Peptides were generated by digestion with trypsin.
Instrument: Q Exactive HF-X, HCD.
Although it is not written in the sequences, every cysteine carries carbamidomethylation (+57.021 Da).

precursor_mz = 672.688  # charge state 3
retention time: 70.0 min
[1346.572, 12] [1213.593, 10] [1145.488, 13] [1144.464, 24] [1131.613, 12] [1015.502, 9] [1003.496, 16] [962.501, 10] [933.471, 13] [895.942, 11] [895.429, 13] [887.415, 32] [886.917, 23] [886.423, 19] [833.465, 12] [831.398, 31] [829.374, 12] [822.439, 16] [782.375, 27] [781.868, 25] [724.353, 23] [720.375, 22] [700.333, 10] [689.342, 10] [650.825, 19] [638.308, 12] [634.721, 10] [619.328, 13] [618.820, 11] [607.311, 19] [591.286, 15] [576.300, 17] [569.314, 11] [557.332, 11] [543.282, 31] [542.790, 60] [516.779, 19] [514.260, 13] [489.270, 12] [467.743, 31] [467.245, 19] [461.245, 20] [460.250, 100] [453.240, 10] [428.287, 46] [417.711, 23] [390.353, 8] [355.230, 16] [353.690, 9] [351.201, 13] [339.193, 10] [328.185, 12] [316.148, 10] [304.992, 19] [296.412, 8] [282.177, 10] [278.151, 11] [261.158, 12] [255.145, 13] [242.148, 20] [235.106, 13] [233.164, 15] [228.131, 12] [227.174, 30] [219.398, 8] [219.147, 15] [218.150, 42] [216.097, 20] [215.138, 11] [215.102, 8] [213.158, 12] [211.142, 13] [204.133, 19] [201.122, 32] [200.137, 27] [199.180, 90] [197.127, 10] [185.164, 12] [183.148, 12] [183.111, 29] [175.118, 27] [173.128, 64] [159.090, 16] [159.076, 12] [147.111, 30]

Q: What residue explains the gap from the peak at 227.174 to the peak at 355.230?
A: The residue mass of glutamine (Q) is 128.059, which matches the gap of 128.056.

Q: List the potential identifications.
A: IIQVDFSGGHEIYEPIAK, probability 0.99

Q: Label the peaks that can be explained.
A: 147.111 (y1+), 199.180 (a2+), 200.137 (y2-H2O+), 201.122 (y2-NH3+), 218.150 (y2+), 227.174 (b2+), 282.177 (int. PIA), 355.230 (b3+), 428.287 (y4+), 557.332 (y5+), 569.314 (b5+), 607.311 (y11++), 650.825 (y12++), 720.375 (y6+), 724.353 (y13++), 781.868 (y14++), 782.375 (y14++ isotope), 831.398 (y15++), 833.465 (y7+), 886.423 (y16-H2O++), 886.917 (y16-NH3++), 887.415 (y16-NH3++ isotope), 895.429 (y16++), 962.501 (y8+), 1213.593 (y11+)
Probable second peptide in the scan: SLDAEEWYFGK (2+, m/z 672.81): 204.133 (y2+), 316.148 (b3+), 351.201 (y3+), 514.260 (y4+), 700.333 (y5+), 829.374 (y6+)